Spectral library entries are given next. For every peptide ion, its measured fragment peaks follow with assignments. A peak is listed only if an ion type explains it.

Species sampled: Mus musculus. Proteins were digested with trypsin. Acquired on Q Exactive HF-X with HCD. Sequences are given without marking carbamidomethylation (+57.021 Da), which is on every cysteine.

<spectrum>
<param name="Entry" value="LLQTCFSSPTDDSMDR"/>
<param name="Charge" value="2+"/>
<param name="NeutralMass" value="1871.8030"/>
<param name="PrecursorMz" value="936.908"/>
<masses>101.072 120.082 133.044 175.119 185.093 199.180 202.121 212.104 227.176 230.115 242.151 262.087 290.146 325.190 343.198 355.234 409.156 421.192 438.271 456.286 508.218 512.208 598.304 616.312 623.247 738.272 763.383 814.821 815.305 823.828 832.414 839.328 919.425 920.411 927.915 1023.405 1110.438 1257.507 1417.536 1518.582</masses>
<heights>665 89 126 429 94 498 93 194 381 217 124 86 88 54 86 460 89 82 87 169 407 66 61 69 252 74 60 375 250 82 74 91 158 128 99 838 999 765 455 609</heights>
<assignment>"Imm-Q" "Imm-F" "Imm-C(cam)" "y1" "internal SP" "a2" "internal QT-CO" "internal QT-H2O" "b2" "internal QT" "internal LQ" "internal TC" "y2" "internal LQT-H2O" "internal LQT" "b3" "internal TCF" "y3" "b4-H2O" "b4" "y4" "y9++" "b5-H2O" "b5" "y5" "y6" "b6" "y14-H2O++" "y14-NH3++" "y14++" "b7-H2O" "y7" "b8-H2O" "b8-NH3" "precursor-H2O++" "y9" "y10" "y11" "y12" "y13"</assignment>
</spectrum>
Certainty: 99%

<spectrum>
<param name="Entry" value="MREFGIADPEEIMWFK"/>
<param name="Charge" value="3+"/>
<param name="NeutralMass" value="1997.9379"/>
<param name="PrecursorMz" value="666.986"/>
<masses>102.055 104.053 120.081 129.103 130.086 143.118 147.113 159.092 171.114 185.093 187.072 199.108 213.087 215.138 227.103 242.149 243.134 271.123 294.182 300.156 311.140 318.128 356.144 460.724 469.230 480.262 531.260 540.266 564.260 600.273 611.300 621.281 638.285 706.370 724.385 734.365 777.408 805.406 853.429 920.434 964.463 982.467 1061.517 1079.523 1194.554 1265.592 1275.568</masses>
<heights>83 141 359 189 70 69 184 109 82 62 96 143 64 35 194 30 55 39 173 169 31 36 135 92 49 171 124 677 46 55 178 404 34 119 121 349 74 213 266 999 42 189 38 322 47 32 34</heights>
<assignment>"Imm-E" "Imm-M" "Imm-F" "y1-H2O" "y1-NH3" "internal GI-CO" "y1" "Imm-W" "internal GI" "internal DP-CO" "internal AD" "internal PE-CO" "internal DP" "internal EI-CO" "internal PE" "internal GIA" "internal EI" "b2-NH3" "y2" "internal IAD" "b5++" "internal MW" "internal PEE" "b8++" "internal PEEI" "y3" "y8-H2O++" "y8++" "b4" "internal PEEIM" "y4" "b5" "b11++" "a6" "y5" "b6" "a7" "b7" "y6" "b8" "y7-H2O" "y7" "y8-H2O" "y8" "y9" "y10" "b11"</assignment>
</spectrum>
Certainty: 99%

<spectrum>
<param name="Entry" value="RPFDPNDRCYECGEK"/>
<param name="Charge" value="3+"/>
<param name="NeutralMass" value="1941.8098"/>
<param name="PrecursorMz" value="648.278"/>
<masses>102.056 120.081 129.102 130.087 136.076 147.113 333.174 457.210 493.200 499.228 516.256 551.228 600.220 642.275 642.604 705.281 714.288 725.807 834.345 834.841 842.371 884.867 885.352 893.848 898.860</masses>
<heights>90 507 231 118 192 205 57 48 74 61 922 84 65 94 183 47 999 95 85 109 77 79 53 70 202</heights>
<assignment>"Imm-E" "Imm-F" "y1-H2O" "y1-NH3" "Imm-Y" "y1" "y3" "internal PFDP" "y4" "b4-NH3" "b4" "y8++" "y9-NH3++" "precursor-H2O+++" "precursor-NH3+++" "y11-H2O++" "y11++" "b11++" "b13++" "b13++ isotope" "b7" "y14-H2O++" "y14-NH3++" "y14++" "b14++"</assignment>
</spectrum>
Certainty: 99%

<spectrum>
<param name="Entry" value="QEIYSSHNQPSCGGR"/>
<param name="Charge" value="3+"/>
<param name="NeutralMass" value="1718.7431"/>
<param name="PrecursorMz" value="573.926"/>
<masses>101.071 102.055 110.072 133.043 136.076 175.119 225.098 230.115 240.098 258.106 289.162 354.165 449.190 471.208 506.722 531.236 535.235 536.230 550.235 567.918 568.256 593.755 633.279 666.773 675.285 731.821 761.333 875.377</masses>
<heights>154 189 516 107 517 120 112 94 119 110 87 152 91 208 111 146 291 179 129 245 573 386 999 111 459 147 121 212</heights>
<assignment>"a1" "Imm-E" "Imm-H" "Imm-C(cam)" "Imm-Y" "y1" "y4++" "a2" "b2-H2O" "b2" "y3" "b3-NH3" "y4" "b8-H2O++" "y9++" "y14+++" "b9-H2O++" "y5" "y10++" "precursor-H2O+++" "precursor-NH3+++" "y11++" "y6" "y12-NH3++" "y12++" "y13++" "y7" "y8"</assignment>
</spectrum>
Certainty: 90%

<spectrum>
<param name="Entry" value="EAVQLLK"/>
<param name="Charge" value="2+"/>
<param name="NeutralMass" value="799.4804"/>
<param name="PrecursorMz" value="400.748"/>
<masses>101.071 102.055 129.102 130.086 147.113 173.092 183.077 201.087 260.197 282.145 299.172 300.708 341.219 355.234 373.283 410.204 484.315 501.339 523.285 600.407 671.449</masses>
<heights>188 200 770 469 999 223 204 147 480 273 135 114 114 71 500 280 580 544 90 339 105</heights>
<assignment>"Imm-Q" "a1" "y1-H2O" "y1-NH3" "y1" "a2" "b2-H2O" "b2" "y2" "b3-H2O" "internal AVQ" "y5++" "internal VQL" "internal QLL" "y3" "b4-H2O" "y4-NH3" "y4" "b5-H2O" "y5" "y6"</assignment>
</spectrum>
Certainty: 99%